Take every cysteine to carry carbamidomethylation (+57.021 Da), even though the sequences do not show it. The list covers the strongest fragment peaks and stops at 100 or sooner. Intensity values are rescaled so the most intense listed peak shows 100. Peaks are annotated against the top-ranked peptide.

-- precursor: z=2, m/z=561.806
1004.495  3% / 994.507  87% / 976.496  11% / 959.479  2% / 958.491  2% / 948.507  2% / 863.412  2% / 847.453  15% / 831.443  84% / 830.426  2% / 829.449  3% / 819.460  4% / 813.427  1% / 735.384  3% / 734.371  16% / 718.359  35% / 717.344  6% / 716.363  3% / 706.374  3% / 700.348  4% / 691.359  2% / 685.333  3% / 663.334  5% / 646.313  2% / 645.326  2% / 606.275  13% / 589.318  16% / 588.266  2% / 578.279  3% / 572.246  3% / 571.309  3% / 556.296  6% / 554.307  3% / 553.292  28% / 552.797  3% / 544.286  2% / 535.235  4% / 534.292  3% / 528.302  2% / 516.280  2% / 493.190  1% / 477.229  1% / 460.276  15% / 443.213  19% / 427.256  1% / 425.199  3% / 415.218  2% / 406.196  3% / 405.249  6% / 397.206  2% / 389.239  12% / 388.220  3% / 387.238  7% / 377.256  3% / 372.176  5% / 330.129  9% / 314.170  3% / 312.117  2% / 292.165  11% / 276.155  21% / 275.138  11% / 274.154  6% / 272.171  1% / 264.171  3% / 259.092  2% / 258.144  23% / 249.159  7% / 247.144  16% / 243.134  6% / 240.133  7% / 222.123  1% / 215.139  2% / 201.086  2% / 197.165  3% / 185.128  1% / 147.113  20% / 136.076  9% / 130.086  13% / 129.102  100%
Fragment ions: {"y1-H2O": 129.102, "y1-NH3": 130.086, "imm Y": 136.076, "y1": 147.113, "int. AI": 185.128, "int. EA": 201.086, "int. IE-CO": 215.139, "int. IE": 243.134, "y2-H2O": 258.144, "int. EE": 259.092, "a2": 264.171, "b2-H2O": 274.154, "b2-NH3": 275.138, "y2": 276.155, "b2": 292.165, "int. EEA-H2O": 312.117, "int. EAI": 314.170, "int. EEA": 330.129, "int. IEE": 372.176, "a3": 377.256, "b3-H2O": 387.238, "b3-NH3": 388.220, "y3": 389.239, "b3": 405.249, "int. YIE": 406.196, "int. IEEA": 443.213, "y4": 460.276, "b4-H2O": 516.280, "b4": 534.292, "int. YIEE": 535.235, "parent-H2O++": 552.797, "parent-NH3++": 553.292, "y5-H2O": 571.309, "y5": 589.318, "b5-H2O": 645.326, "b5-NH3": 646.313, "b5": 663.334, "y6-H2O": 700.348, "a6": 706.374, "b6-H2O": 716.363, "b6-NH3": 717.344, "y6": 718.359, "b6": 734.371, "y7-H2O": 813.427, "a7": 819.460, "b7-H2O": 829.449, "b7-NH3": 830.426, "y7": 831.443, "b7": 847.453, "a8": 948.507, "b8-H2O": 958.491, "b8-NH3": 959.479, "b8": 976.496, "y8": 994.507}
Suggested sequence: KYIEEAIEK [high, 99%]
Calculated monoisotopic mass: 1121.5968 Da
Share of listed intensity explained: 88%
Bonds covered: 8 of 8
Protein match: Glutamine synthetase (GLUL, P15104)
Location: 268-276
Observed mass: 1121.597 Da

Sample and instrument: Sample from Homo sapiens. The fragments were produced by HCD.